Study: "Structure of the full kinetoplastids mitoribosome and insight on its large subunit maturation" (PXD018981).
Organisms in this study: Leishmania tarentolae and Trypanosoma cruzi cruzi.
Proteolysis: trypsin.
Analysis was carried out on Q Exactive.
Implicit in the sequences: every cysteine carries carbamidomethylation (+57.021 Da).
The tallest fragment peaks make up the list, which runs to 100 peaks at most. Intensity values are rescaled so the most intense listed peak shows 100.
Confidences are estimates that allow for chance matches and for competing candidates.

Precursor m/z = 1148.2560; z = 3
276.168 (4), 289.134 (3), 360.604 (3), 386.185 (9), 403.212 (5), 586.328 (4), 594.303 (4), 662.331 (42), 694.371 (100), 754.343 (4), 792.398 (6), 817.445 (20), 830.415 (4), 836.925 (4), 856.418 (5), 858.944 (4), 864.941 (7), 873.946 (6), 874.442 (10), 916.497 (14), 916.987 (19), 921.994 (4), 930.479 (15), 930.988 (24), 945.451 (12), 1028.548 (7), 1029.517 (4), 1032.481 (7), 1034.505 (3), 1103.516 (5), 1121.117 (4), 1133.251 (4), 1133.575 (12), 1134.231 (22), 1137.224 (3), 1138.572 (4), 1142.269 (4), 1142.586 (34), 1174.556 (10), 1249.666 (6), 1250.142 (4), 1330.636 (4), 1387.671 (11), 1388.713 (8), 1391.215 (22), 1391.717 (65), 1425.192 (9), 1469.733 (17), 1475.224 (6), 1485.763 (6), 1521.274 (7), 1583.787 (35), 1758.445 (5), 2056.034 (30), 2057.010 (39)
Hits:
- AIFRRPTLSETDGGSASIPVGGVAASPADTSAPMR | highly likely
Modified residues: none
Elemental formula: C146H240N44O50S
Monoisotopic mass: 3441.7311 Da
Mass error: +4.4 ppm
Cleavages seen: 13 of 34
Observed mass: 3441.746 Da
Order not shown by the fragments: A1-E10, T11-D12, G13-A16, P19-V20, G22-V23, P27-D29, T30-A32, P33-R35
What each peak is:
ion	m/z
y3	403.212
y6	662.331
y9	945.451
y10	1032.481
y11	1103.516
y12	1174.556
y14	1330.636
y15	1387.671
y17	1583.787
y17 2+	792.398
y23	2056.034
b10 2+	586.328
b12 2+	694.371
b16 2+	830.415
b17 2+	873.946
b18 2+	930.479
b20 2+	1028.548
b26 2+	1249.666
b29 2+	1391.215
y2-NH3	289.134
y3-NH3	386.185
b17-H2O 2+	864.941
prec-NH3 3+	1142.586
b17 2+ M+1	874.442
b18 2+ M+1	930.988
b29 2+ M+1	1391.717